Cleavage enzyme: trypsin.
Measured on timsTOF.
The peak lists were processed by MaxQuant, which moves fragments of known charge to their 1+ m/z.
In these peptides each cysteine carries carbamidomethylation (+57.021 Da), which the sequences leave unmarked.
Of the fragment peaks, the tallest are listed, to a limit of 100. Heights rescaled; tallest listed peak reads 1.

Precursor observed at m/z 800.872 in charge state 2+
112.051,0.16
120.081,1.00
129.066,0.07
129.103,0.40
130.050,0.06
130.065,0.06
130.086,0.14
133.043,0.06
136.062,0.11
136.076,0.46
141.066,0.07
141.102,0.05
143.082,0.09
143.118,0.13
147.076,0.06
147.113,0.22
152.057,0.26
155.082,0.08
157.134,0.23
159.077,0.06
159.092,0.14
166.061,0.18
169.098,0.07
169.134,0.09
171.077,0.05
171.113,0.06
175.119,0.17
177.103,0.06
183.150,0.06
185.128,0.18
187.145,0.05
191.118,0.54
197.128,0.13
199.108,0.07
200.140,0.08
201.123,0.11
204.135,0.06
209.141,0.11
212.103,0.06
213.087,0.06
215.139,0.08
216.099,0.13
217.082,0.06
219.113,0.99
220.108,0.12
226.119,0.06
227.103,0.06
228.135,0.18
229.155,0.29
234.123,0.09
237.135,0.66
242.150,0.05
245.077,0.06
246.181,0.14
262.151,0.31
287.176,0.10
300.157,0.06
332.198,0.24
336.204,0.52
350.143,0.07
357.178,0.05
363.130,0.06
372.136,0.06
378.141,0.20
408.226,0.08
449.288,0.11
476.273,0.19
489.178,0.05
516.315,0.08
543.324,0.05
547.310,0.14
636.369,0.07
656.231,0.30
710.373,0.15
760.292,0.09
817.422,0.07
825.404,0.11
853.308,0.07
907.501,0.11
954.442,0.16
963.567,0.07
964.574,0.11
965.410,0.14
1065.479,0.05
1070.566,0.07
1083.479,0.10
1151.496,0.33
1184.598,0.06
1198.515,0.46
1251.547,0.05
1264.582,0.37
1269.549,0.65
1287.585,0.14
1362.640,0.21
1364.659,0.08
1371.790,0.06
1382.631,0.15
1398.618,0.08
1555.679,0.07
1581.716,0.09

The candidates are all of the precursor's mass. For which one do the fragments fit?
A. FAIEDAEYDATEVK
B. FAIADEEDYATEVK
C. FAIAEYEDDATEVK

Choose B, FAIADEEDYATEVK.

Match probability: 99%
Labelled peaks: 120.08 is imm(F); 219.11 is b2; 1269.55 is y11; 191.12 is a2; 1198.52 is y10; 136.08 is imm(Y); 129.10 is y1-H2O; 229.16 is y2-NH3; 332.20 is b3; 147.11 is y1; 476.27 is y4; 954.44 is y8; 710.37 is y6; 1382.63 is y12; 130.09 is y1-NH3; 547.31 is y5; 246.18 is y2; 825.40 is y7; 1083.48 is y9; 300.16 is int IAD; 1065.48 is y9-H2O; 1251.55 is y11-H2O